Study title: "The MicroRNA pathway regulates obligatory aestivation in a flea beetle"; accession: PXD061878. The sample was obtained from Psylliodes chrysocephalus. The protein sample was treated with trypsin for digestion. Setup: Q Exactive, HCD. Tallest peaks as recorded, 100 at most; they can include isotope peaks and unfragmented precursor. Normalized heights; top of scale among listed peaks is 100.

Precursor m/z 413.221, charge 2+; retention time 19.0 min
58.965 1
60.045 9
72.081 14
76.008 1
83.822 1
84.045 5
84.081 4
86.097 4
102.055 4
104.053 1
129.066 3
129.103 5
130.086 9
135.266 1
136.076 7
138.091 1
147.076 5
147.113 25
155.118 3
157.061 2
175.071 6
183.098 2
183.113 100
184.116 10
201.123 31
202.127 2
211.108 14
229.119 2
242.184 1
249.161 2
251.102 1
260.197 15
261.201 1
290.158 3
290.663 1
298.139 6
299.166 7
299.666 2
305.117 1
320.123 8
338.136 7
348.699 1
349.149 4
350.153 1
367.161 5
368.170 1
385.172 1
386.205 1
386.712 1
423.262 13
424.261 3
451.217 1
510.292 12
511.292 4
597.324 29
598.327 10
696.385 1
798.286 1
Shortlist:
1) EVSSYIK 99%
Elemental formula: C37H60N8O13; Backbone bonds with an ion: 6 of 6
Matched peaks: 147.113 -> y_1 | 260.197 -> y_2 | 423.262 -> y_3 | 510.292 -> y_4 | 597.324 -> y_5 | 299.166 -> y_5²⁺ | 348.699 -> y_6²⁺ | 229.119 -> b_2 | 129.103 -> y_1-H2O | 130.086 -> y_1-NH3 | 290.158 -> y_5-H2O²⁺ | 211.108 -> b_2-H2O | 298.139 -> b_3-H2O | 385.172 -> b_4-H2O | 102.055 -> a_1 | 201.123 -> a_2 | 147.076 -> internal SS-CO | 157.061 -> internal SS-H2O | 175.071 -> internal SS | 251.102 -> internal SY | 320.123 -> internal SSY-H2O | 338.136 -> internal SSY | 451.217 -> internal SSYI | 60.045 -> immonium S | 72.081 -> immonium V | 84.045 -> immonium E-H2O | 84.081 -> immonium K-NH3 | 86.097 -> immonium L/I | 136.076 -> immonium Y | 202.127 -> a_2 M+1 | 261.201 -> y_2 M+1 | 299.666 -> y_5²⁺ M+1 | 511.292 -> y_4 M+1 | 598.327 -> y_5 M+1